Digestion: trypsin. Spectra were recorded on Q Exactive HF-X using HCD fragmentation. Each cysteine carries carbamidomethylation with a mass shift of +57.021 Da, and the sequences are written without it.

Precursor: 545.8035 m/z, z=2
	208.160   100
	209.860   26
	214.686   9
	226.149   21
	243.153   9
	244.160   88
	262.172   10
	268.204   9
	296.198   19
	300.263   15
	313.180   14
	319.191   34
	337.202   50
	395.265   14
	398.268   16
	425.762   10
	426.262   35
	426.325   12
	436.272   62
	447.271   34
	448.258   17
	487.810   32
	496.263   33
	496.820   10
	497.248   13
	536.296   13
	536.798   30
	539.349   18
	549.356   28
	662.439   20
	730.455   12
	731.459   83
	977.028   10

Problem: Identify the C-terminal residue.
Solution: K, that is, lysine.

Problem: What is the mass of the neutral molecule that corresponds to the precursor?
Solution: Take the m/z, subtract 1.00728, multiply what remains by 2, and you get 1089.592 Da.

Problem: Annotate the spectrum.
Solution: 208.16 -> y2, 244.16 -> b2-H2O, 262.17 -> b2, 319.19 -> y3-H2O, 337.20 -> y3, 436.27 -> y4, 496.82 -> parent-H3PO4²⁺, 536.80 -> parent-H2O²⁺, 549.36 -> y5, 662.44 -> y6, 731.46 -> y7-H3PO4

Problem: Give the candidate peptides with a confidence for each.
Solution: EK(+4)S(ph)LIVEGK(+4)
P(correct): 0.99
Not ruled out: n/a